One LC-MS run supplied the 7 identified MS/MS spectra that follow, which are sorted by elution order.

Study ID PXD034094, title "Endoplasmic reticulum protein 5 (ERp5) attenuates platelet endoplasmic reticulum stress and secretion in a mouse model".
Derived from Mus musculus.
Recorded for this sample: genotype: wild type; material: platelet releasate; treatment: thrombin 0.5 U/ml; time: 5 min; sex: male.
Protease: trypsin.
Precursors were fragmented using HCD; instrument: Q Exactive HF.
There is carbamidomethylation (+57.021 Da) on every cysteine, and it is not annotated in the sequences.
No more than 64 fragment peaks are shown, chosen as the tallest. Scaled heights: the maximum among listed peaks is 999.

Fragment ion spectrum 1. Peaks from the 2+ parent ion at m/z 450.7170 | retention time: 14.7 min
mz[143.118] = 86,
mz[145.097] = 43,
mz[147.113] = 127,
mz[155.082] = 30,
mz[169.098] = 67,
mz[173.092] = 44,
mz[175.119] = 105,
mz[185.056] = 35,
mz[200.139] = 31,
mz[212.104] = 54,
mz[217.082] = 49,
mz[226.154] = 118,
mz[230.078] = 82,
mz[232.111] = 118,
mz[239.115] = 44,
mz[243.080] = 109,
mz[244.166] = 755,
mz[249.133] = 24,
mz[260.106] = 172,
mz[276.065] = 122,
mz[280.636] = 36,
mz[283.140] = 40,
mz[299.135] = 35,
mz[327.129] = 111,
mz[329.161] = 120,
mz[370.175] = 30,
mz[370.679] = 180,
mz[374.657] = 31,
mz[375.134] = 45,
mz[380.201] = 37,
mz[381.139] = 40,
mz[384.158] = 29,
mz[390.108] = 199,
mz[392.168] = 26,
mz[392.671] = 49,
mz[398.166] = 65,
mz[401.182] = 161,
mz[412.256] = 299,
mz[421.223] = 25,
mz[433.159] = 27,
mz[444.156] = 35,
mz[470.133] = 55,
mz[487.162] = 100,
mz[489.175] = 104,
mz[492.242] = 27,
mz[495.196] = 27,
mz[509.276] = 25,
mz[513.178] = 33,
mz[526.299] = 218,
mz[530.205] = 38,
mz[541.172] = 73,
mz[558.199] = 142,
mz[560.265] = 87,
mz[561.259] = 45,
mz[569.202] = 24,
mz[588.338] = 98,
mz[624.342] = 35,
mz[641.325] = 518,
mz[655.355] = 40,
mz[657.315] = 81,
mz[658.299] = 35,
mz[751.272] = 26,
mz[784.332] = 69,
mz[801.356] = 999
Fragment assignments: 147.11 -> y(1), 169.10 -> int PA, 212.10 -> int NP, 226.15 -> y(2)-H2O, 230.08 -> int DN, 232.11 -> a(2), 244.17 -> y(2), 260.11 -> b(2), 276.07 -> int CD, 283.14 -> int NPA, 327.13 -> int DNP, 375.13 -> b(3), 390.11 -> int CDN, 392.67 -> y(7)-NH3²⁺, 398.17 -> int DNPA, 401.18 -> y(7)²⁺, 412.26 -> y(4), 487.16 -> int CDNP, 489.18 -> b(4), 509.28 -> y(5)-NH3, 526.30 -> y(5), 569.20 -> b(5)-NH3, 641.33 -> y(6), 784.33 -> y(7)-NH3, 801.36 -> y(7)
Top hit: VCDNPAPK 0.99

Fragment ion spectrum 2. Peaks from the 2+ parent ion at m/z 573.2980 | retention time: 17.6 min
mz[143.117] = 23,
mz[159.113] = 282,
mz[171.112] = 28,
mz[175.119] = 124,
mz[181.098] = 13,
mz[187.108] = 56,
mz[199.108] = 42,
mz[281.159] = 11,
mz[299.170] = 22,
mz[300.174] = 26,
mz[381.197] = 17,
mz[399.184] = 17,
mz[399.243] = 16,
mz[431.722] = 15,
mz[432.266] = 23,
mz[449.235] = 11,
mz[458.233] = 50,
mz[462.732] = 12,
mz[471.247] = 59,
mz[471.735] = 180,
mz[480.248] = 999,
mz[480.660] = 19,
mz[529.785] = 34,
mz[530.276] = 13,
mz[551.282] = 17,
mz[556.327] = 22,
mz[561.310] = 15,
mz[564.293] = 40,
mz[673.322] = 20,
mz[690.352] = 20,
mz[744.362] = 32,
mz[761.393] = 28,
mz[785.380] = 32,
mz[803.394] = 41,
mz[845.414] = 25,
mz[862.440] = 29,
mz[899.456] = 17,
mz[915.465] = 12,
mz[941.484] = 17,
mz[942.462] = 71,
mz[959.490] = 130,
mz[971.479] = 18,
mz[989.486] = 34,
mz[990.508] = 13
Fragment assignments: 159.11 -> a(2), 171.11 -> int PT-CO, 175.12 -> y(1), 181.10 -> int PT-H2O, 187.11 -> b(2), 199.11 -> int PT, 381.20 -> y(6)²⁺, 399.18 -> int PTAE, 431.72 -> y(7)²⁺, 432.27 -> y(3), 471.25 -> y(8)-H2O²⁺, 471.74 -> y(8)-NH3²⁺, 480.25 -> y(8)²⁺, 529.79 -> y(9)²⁺, 561.31 -> y(4), 564.29 -> precursor-H2O²⁺, 673.32 -> y(5)-NH3, 690.35 -> y(5), 744.36 -> y(6)-NH3, 761.39 -> y(6), 845.41 -> y(7)-NH3, 862.44 -> y(7), 941.48 -> y(8)-H2O, 942.46 -> y(8)-NH3, 959.49 -> y(8), 971.48 -> b(9)
Top hit: SVPTAEETRR 0.99

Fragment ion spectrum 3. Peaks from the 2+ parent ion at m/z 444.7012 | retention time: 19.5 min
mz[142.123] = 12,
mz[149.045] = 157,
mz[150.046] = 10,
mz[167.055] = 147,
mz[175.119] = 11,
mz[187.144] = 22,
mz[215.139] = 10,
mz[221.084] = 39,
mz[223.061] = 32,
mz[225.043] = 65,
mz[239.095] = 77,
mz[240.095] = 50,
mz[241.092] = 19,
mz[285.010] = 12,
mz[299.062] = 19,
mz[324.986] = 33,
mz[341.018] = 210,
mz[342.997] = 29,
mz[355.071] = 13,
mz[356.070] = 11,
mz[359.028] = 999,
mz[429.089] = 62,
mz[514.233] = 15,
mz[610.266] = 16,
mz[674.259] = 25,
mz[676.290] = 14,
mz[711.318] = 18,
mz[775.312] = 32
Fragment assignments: 187.14 -> a(2), 215.14 -> b(2), 514.23 -> y(4), 610.27 -> y(5)-CH4SO, 674.26 -> y(5), 711.32 -> y(6)-CH4SO, 775.31 -> y(6)
Top hit: ITCYM(ox)GK 0.90

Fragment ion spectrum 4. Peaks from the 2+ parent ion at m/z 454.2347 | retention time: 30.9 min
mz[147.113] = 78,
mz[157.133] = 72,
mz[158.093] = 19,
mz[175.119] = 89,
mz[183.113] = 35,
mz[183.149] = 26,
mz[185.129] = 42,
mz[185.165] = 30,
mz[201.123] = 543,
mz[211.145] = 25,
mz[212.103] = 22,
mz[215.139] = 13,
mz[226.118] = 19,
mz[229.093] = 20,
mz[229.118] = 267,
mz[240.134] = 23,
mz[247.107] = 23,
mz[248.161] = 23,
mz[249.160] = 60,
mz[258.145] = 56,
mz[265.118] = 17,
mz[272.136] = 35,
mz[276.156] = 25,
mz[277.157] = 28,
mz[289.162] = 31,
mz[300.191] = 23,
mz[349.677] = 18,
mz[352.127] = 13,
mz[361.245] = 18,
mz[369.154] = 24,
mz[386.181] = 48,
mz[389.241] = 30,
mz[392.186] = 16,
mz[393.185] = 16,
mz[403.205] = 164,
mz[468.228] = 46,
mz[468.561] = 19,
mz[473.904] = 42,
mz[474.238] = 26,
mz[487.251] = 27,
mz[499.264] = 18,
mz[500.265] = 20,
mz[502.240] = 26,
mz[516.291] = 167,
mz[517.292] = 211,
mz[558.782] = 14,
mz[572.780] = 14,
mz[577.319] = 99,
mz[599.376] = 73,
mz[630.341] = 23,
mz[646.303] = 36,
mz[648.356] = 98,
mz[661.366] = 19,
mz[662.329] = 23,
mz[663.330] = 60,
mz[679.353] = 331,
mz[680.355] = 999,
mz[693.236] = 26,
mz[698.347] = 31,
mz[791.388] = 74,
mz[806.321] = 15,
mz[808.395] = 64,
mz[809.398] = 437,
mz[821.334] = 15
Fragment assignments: 158.09 -> y(1)-NH3, 175.12 -> y(1), 201.12 -> a(2), 229.12 -> b(2), 272.14 -> y(2)-NH3, 289.16 -> y(2), 386.18 -> y(3)-NH3, 403.21 -> y(3), 487.25 -> b(4)-H2O, 499.26 -> y(4)-NH3, 516.29 -> y(4), 662.33 -> y(5)-NH3, 679.35 -> y(5), 808.40 -> y(6)
Top hit: VEYLNNR 0.99

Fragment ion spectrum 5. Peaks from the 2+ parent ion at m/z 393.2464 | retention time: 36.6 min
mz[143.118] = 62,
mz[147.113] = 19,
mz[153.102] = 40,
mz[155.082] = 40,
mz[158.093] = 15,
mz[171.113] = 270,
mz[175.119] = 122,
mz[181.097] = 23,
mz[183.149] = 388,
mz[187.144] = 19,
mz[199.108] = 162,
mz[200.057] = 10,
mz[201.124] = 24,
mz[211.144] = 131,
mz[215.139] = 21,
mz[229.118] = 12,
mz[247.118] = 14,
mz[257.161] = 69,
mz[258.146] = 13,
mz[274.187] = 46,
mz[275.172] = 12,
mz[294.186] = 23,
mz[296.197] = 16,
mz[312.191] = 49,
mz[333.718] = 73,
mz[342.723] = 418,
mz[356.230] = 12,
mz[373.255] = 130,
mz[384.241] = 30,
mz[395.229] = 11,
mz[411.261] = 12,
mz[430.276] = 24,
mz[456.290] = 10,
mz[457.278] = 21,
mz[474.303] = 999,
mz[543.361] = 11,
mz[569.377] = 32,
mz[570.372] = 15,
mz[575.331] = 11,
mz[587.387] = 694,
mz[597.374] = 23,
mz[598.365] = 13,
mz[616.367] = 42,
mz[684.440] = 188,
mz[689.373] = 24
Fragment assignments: 158.09 -> y(1)-NH3, 171.11 -> a(2), 175.12 -> y(1), 181.10 -> b(2)-H2O, 183.15 -> int PI-CO, 187.14 -> int IT-CO, 199.11 -> b(2), 201.12 -> int TV, 211.14 -> int PI, 215.14 -> int IT, 257.16 -> y(2)-NH3, 274.19 -> y(2), 312.19 -> b(3), 333.72 -> y(6)-H2O²⁺, 342.72 -> y(6)²⁺, 356.23 -> y(3)-NH3, 373.26 -> y(3), 384.24 -> precursor-H2O²⁺, 395.23 -> b(4)-H2O, 411.26 -> int PITV, 456.29 -> y(4)-H2O, 457.28 -> y(4)-NH3, 474.30 -> y(4), 569.38 -> y(5)-H2O, 587.39 -> y(5), 684.44 -> y(6)
Top hit: TPITVVR 0.99

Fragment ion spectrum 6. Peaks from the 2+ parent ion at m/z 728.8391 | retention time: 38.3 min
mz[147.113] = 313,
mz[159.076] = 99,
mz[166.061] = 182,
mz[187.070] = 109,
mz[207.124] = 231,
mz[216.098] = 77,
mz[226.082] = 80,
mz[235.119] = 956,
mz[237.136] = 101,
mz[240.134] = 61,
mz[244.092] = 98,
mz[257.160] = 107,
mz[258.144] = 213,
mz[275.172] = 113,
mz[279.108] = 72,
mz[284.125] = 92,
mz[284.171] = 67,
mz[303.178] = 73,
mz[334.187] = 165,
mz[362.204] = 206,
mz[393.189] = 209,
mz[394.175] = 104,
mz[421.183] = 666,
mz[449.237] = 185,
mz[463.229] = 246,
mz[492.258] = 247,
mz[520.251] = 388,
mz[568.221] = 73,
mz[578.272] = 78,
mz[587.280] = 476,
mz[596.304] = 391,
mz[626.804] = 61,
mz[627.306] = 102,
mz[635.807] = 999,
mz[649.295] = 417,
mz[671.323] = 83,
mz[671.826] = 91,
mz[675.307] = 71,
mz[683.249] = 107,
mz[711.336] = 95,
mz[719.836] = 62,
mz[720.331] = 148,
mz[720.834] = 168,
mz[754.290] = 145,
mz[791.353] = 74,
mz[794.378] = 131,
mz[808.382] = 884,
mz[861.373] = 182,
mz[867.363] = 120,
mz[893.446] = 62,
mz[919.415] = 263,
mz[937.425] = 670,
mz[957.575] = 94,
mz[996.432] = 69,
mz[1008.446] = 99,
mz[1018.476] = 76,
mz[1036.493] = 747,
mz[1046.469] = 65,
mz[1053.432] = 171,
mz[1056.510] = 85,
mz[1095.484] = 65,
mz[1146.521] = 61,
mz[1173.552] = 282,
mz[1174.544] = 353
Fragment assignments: 147.11 -> y(1), 159.08 -> a(2), 187.07 -> b(2), 207.12 -> int PH-CO, 216.10 -> int SQ, 235.12 -> int PH, 237.14 -> int HV, 257.16 -> y(2)-H2O, 258.14 -> y(2)-NH3, 275.17 -> y(2), 284.13 -> b(3), 334.19 -> int PHV, 362.20 -> y(3), 393.19 -> a(4), 421.18 -> b(4), 449.24 -> y(4), 463.23 -> int PHVE, 492.26 -> a(5), 520.25 -> b(5), 578.27 -> y(10)-H2O²⁺, 587.28 -> y(10)²⁺, 596.30 -> y(5), 626.80 -> y(11)-H2O²⁺, 635.81 -> y(11)²⁺, 649.30 -> b(6), 671.32 -> y(12)²⁺, 671.83 -> y(12)²⁺ iso1, 675.31 -> int PHVEPD, 711.34 -> y(6), 719.84 -> precursor-H2O²⁺, 720.33 -> precursor-NH3²⁺, 720.83 -> precursor-NH3²⁺ iso1, 791.35 -> y(7)-NH3, 808.38 -> y(7), 861.37 -> b(8), 919.42 -> y(8)-H2O, 937.43 -> y(8), 1008.45 -> b(9), 1018.48 -> y(9)-H2O, 1036.49 -> y(9), 1095.48 -> b(10), 1173.55 -> y(10)
Top hit: DAPHVEPDFSSQK 0.99

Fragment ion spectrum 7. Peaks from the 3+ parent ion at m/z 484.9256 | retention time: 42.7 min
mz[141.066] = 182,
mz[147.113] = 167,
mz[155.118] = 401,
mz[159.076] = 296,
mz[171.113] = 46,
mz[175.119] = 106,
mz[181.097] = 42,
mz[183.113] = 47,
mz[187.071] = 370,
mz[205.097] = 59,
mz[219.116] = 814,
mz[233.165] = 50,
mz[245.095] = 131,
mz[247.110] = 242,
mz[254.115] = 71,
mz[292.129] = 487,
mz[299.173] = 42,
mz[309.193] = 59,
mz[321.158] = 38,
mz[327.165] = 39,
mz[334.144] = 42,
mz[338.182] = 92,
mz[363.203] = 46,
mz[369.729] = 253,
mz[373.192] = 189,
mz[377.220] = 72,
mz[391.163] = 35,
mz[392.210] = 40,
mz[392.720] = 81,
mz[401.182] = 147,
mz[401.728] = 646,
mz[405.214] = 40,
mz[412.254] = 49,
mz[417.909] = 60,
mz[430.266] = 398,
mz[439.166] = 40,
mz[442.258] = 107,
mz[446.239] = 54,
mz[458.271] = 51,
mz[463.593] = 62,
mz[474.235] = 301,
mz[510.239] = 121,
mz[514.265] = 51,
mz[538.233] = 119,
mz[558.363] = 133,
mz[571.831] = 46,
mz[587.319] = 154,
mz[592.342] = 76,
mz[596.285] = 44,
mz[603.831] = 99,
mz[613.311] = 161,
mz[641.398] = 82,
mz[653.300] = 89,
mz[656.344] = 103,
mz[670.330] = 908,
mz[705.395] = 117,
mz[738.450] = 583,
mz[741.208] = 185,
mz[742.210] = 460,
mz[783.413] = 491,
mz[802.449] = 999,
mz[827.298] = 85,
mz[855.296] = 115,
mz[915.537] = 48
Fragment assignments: 147.11 -> y(1), 183.11 -> b(2)-CH4SO, 219.12 -> a(2), 247.11 -> b(2), 292.13 -> int SGF, 327.17 -> b(4)-CH4SO, 334.14 -> b(3), 369.73 -> y(7)-CH4SO²⁺, 373.19 -> int PM(ox)K, 391.16 -> b(4), 392.72 -> y(7)-H2O²⁺, 401.73 -> y(7)²⁺, 405.21 -> int SGFI, 412.25 -> y(4)-H2O, 430.27 -> y(4), 458.27 -> y(8)²⁺, 463.59 -> precursor-CH4SO³⁺, 474.24 -> b(5)-CH4SO, 510.24 -> a(5), 538.23 -> b(5), 558.36 -> y(5), 571.83 -> y(11)-CH4SO²⁺, 587.32 -> b(6)-CH4SO, 603.83 -> y(11)²⁺, 641.40 -> y(6)-CH4SO, 656.34 -> int PM(ox)KPSV, 705.40 -> y(6), 738.45 -> y(7)-CH4SO, 802.45 -> y(7), 915.54 -> y(8)
Top hit: M(ox)VSGFIPM(ox)KPSVK 0.99